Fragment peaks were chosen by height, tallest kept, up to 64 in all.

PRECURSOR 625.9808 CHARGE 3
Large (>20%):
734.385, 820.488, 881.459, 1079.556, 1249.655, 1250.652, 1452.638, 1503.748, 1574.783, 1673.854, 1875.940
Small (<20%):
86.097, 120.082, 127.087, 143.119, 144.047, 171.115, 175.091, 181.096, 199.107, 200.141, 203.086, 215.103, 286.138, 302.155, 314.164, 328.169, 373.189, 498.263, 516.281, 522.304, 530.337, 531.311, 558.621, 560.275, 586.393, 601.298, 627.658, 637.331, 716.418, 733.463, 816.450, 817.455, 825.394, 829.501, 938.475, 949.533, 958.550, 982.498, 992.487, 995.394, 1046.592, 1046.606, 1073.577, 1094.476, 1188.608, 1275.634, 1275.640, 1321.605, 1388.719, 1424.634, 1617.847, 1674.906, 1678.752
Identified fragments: 530.337 is y4 | 716.418 is y5 | 829.501 is y6 | 958.550 is y7 | 1073.577 is y8 | 1188.608 is y9 | 1275.634 is y10 | 1388.719 is y11 | 1503.748 is y12 | 1574.783 is y13 | 1673.854 is y14 | 558.621 is y14³⁺ | 203.086 is b2 | 302.155 is b3 | 373.189 is b4 | 601.298 is b6 | 175.091 is a2 | 938.475 is precursor²⁺ | 1875.940 is precursor | 286.138 is internal-VAD | 86.097 is L/I immonium
Match: AMVADLSDDEIWKLNR
Match probability: 0.99
Measured neutral mass: 1874.921 Da; Residues the ladder does not order: A1-M2, K13-R16
Likely interfering peptide: VAPTFPDSIFR [z=2] - 171.115 is b2 | 516.281 is b5 | 522.304 is y4 | 637.331 is y5 | 734.385 is y6 | 881.459 is y7 | 982.498 is y8 | 1079.556 is y9

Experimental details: The sample was prepared from Pseudomonas fluorescens. Recorded for this sample: material: cells; medium: BHI broth; time: 24 h growth; extract: whole-cell lysate, tryptic digest. Peptides were produced with trypsin as the protease. The instrument in this experiment was TripleTOF 6600.